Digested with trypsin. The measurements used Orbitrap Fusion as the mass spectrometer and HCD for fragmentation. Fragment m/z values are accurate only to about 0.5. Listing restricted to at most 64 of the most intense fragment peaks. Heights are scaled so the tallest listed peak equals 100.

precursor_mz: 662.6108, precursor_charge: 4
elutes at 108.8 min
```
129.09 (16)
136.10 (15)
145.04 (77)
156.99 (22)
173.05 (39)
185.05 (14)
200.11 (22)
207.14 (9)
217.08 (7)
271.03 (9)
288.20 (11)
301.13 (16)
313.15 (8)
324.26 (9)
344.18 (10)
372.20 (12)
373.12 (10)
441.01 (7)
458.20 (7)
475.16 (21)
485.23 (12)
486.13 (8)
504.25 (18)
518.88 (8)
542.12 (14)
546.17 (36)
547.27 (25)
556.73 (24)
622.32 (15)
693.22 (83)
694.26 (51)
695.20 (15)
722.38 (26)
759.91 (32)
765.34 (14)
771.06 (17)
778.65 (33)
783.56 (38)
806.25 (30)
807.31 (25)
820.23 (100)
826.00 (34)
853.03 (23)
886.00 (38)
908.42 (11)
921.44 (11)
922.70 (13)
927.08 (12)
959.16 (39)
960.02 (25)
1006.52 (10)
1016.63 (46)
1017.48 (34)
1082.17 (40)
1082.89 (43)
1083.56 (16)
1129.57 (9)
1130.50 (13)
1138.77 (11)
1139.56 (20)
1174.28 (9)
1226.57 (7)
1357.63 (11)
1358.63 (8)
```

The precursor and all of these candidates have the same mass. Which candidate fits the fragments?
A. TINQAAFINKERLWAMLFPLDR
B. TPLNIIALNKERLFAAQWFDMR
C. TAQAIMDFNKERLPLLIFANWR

TAQAIMDFNKERLPLLIFANWR, choice C. b and y ions matched in the spectrum: 2 for A, 2 for B and 20 for C.

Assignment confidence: 99%
Peak annotations:
  145.04 a2
  156.99 y1-H2O
  173.05 b2
  301.13 b3
  344.18 a4 or y2-NH3
  372.20 b4
  458.20 y3-NH3
  475.16 y3
  485.23 b5
  546.17 y4
  693.22 y5
  759.91 b13++
  806.25 y6
  826.00 y20+++
  886.00 y14++
  921.44 b16++
  959.16 y15++
  1016.63 y16++
  1082.17 y17++
  1129.57 y9
  1138.77 y18++
  1174.28 y19++